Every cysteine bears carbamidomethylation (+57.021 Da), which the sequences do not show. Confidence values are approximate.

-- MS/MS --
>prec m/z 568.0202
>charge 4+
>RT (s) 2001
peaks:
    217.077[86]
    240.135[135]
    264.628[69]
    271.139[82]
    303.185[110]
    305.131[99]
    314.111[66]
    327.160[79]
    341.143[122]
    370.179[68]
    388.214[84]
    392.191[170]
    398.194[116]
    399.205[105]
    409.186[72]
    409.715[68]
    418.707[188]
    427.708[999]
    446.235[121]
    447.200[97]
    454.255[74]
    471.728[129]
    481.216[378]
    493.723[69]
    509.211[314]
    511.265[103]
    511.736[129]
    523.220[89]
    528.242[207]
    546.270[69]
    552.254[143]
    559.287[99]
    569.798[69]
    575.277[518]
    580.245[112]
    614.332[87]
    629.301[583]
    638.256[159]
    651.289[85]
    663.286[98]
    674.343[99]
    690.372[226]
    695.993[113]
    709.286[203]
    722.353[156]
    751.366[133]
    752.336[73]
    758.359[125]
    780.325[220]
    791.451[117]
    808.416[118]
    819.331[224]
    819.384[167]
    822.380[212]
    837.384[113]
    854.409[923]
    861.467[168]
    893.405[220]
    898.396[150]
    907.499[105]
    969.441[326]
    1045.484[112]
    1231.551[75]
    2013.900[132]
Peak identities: 528.24 (y4); 264.63 (y4^2); 629.30 (y5 +T); 854.41 (y7 +PQ); 427.71 (y7^2); 969.44 (y8 +D); 2013.90 (y18); 893.41 (b10); 370.18 (y6-18^2); 837.38 (y7-17); 418.71 (y7-18^2); 341.14 (int. DPQ)
Possible identities:
1. LAADGGAHAEIFFDPQTHTDR | probable
Modified residues: none
Elemental formula: C99H145N29O33
Monoisotopic mass: 2268.0560 Da
Precursor mass error: -1.9 ppm
From protein: Adenine deaminase (CCNA_03284, B8H3Z4)
Taxon: Caulobacter vibrioides

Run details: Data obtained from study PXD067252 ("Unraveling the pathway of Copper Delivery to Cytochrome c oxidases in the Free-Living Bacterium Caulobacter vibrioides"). Taxon: Caulobacter vibrioides NA1000. Washed cell pellets lysed by pressure disruption with 0.01% SDS; FASP with DTT/iodoacetamide and overnight trypsin digestion; nanoElute C18 25 cm nano-LC coupled to timsTOF Pro, DDA-PASEF, Mascot search. Sample conditions: strain: NA1000; material: whole cells. Protease: trypsin. MS/MS acquired on timsTOF Pro.